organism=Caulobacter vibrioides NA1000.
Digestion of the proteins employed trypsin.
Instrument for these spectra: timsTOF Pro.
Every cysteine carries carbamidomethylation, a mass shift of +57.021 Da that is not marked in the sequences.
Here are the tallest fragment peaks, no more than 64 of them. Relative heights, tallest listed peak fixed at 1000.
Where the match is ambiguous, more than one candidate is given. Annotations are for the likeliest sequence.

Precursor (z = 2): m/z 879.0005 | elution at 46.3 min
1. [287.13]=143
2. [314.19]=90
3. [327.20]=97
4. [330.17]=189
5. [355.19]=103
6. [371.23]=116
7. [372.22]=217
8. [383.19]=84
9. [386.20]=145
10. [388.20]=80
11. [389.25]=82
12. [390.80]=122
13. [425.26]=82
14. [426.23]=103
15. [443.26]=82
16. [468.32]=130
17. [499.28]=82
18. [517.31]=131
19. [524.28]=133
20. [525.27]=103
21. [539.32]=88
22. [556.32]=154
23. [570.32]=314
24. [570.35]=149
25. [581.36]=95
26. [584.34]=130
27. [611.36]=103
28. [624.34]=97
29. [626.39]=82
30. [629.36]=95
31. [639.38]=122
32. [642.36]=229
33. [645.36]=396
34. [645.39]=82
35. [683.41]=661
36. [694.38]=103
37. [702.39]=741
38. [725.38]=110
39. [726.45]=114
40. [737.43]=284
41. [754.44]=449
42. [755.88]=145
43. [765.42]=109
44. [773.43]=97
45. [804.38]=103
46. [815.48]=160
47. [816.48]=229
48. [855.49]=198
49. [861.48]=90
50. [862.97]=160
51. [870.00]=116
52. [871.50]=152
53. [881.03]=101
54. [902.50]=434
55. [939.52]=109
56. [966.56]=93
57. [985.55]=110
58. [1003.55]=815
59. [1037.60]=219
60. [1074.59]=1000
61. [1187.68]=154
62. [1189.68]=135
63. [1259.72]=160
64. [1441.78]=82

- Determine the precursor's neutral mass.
  In daltons, 1755.986, from (m/z − 1.00728) × 2.

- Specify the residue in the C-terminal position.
  It is arginine (R).

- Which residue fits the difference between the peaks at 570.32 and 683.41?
  Here the gap is 113.09, a match for leucine or isoleucine (L/I) with its residue mass of 113.08.

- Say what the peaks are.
  287.13 (internal SAQ); 371.23 (b4); 372.22 (y3-17); 389.25 (y3); 443.26 (y4-17); 499.28 (b5); 517.31 (y5); 570.32 (b6); 570.35 (y6-18); 645.36 (y7); 683.41 (b7); 702.39 (y8); 726.45 (a8); 737.43 (b8-17); 754.44 (b8); 815.48 (y9); 855.49 (b9); 870.00 (prec-18^2); 902.50 (y10); 985.55 (y11-18); 1003.55 (y11); 1037.60 (b11-18); 1074.59 (y12); 1187.68 (y13)

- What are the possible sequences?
    VLSAQALATSIGGAGATLR (0.99)

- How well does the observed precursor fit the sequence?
  The computed m/z is 878.9994; the error is therefore +1.2 ppm.

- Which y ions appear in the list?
  y3, y5, y7, y8, y9, y10, y11, y12 and y13.

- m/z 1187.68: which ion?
  The ion y13 accounts for m/z 1187.68: the last 13 residues (LATSIGGAGATLR), charge 1+.

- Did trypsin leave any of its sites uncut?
  No missed sites.